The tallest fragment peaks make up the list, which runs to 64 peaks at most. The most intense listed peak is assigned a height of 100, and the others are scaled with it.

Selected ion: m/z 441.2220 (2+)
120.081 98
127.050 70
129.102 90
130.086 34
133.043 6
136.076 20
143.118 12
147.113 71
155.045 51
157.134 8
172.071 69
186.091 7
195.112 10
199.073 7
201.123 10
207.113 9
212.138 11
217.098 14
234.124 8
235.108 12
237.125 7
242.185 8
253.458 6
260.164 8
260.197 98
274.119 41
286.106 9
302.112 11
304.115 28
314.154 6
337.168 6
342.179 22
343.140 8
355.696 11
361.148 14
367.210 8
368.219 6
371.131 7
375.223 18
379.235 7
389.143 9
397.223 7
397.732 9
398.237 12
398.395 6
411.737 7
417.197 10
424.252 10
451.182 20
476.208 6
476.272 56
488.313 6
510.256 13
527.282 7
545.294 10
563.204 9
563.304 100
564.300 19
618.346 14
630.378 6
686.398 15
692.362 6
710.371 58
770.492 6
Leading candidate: GNFSTDIK - very high
Modifications: none | Elemental formula: C38H60N10O14 | Monoisotopic mass: 880.4290 Da | Protein's organism: Homo sapiens | Specificity: one end was not made by the enzyme | Residues the ladder does not order: G1-N2
Peak labels: {"120.081": "immonium F", "129.102": "y1-H2O+", "130.086": "y1-NH3+", "147.113": "y1+", "155.045": "b2-NH3+", "172.071": "b2+", "207.113": "int FS-CO", "217.098": "int FS-H2O", "235.108": "int FS", "242.185": "y2-H2O+", "260.197": "y2+", "286.106": "int STD-H2O", "302.112": "b3-NH3+", "304.115": "int STD", "375.223": "y3+", "389.143": "b4-NH3+", "417.197": "int STDI", "451.182": "int FSTD", "476.272": "y4+", "545.294": "y5-H2O+", "563.304": "y5+", "692.362": "y6-H2O+", "710.371": "y6+"}

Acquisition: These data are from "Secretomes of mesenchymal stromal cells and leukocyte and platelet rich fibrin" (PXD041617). The sample originates from Homo sapiens. Conditions of this sample: material: L-PRF conditioned medium; extract: conditioned medium, 3 kDa ultrafiltration. The digest was prepared with trypsin. For these measurements the instrument was LTQ Orbitrap Elite and fragmentation was done by HCD.